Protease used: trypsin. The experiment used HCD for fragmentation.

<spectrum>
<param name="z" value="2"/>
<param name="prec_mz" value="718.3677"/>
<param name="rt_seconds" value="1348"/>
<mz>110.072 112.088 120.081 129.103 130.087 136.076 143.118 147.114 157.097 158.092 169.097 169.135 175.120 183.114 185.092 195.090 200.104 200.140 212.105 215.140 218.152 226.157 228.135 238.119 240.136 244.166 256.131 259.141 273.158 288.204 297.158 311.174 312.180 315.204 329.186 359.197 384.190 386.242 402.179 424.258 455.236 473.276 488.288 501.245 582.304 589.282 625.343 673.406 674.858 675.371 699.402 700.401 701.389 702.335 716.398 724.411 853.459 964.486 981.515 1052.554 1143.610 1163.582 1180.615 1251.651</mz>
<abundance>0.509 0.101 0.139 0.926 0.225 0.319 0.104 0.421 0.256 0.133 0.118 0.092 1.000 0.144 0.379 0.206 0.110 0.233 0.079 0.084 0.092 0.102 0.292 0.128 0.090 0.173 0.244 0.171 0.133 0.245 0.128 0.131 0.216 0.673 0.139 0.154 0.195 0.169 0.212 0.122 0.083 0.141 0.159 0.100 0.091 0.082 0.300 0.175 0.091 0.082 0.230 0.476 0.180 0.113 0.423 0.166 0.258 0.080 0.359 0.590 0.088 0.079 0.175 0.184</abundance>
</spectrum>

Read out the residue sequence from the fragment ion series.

The precursor is at m/z 718.3677, its charge is 2+, and its neutral mass is 1434.721 Da.

Here is the y series, read from the C-terminus and starting from water plus a proton (19.018):
y1 175.120: +156.102 = R
y2 288.204: +113.084 = L/I
y4 488.288: +200.084 = a gap that may be A + E (this step gives no order)
y5 625.343: +137.055 = H
y6 724.411: +99.068 = V
y7 853.459: +129.048 = E
y8 981.515: +128.056 = Q
y9 1052.554: +71.039 = A
y10 1180.615: +128.061 = Q
y11 1251.651: +71.036 = A
Difference between MH+ and the last y ion: 184.08 = a gap that may be P + S (this step gives no order)

b series from the N-terminal end, starting value H+ (1.007):
b2 185.092: +184.085 = a gap that may be P + S (this step gives no order)
b3 256.131: +71.039 = A
b4 384.190: +128.059 = Q

What the steps support is [184.085]AQAQEVH[200.084]LR; they leave the rest open. L stands for leucine or isoleucine, which have the same mass.

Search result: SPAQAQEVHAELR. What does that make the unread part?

184.085: SP, 184.085 by calculation
200.084: AE, 200.080 by calculation
Whole peptide: calculated 1434.722 Da, measured 1434.721.

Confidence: almost certain
Assigned peaks: y1 at 175.120 | y2 at 288.204 | y4 at 488.288 | y5 at 625.343 | y6 at 724.411 | y7 at 853.459 | y8 at 981.515 | y9 at 1052.554 | y10 at 1180.615 | y11 at 1251.651 | y12^2+ at 674.858 | b2 at 185.092 | b3 at 256.131 | b4 at 384.190 | y1-NH3 at 158.092 | y8-NH3 at 964.486 | y10-NH3 at 1163.582 | y10-NH3^2+ at 582.304 | b3-H2O at 238.119 | b10-H2O^2+ at 501.245 | a2 at 157.097 | a3 at 228.135 | internal-PA at 169.097 | internal-AQ at 200.104 | internal-PAQ at 297.158 | imm. H at 110.072 | imm. R-NH3 at 112.088